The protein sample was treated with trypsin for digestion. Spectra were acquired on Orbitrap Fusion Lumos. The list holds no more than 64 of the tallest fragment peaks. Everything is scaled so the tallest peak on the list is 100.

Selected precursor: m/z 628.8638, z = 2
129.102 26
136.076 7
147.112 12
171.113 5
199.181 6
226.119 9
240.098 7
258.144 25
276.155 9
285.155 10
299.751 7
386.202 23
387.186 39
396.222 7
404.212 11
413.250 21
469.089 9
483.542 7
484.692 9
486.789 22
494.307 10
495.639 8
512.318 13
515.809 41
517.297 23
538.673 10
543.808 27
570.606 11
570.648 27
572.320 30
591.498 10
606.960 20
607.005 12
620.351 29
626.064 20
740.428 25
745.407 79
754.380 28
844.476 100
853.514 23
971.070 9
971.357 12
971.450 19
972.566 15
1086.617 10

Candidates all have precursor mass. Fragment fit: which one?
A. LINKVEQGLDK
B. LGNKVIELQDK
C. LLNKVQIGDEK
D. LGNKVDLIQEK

(D)
Matched b and y ions per candidate: 3 for A, 12 for B, 3 for C and 17 for D.

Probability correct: 99%
Explained peaks:
147.112  y1
276.155  y2
404.212  y3
517.297  y4
745.407  y6
844.476  y7
972.566  y8
486.789  y8^2
1086.617  y9
543.808  y9^2
572.320  y10^2
171.113  b2
285.155  b3
413.250  b4
512.318  b5
740.428  b7
853.514  b8
129.102  y1-18
258.144  y2-18
386.202  y3-18
387.186  y3-17
396.222  b4-17
494.307  b5-18
620.351  precursor-17^2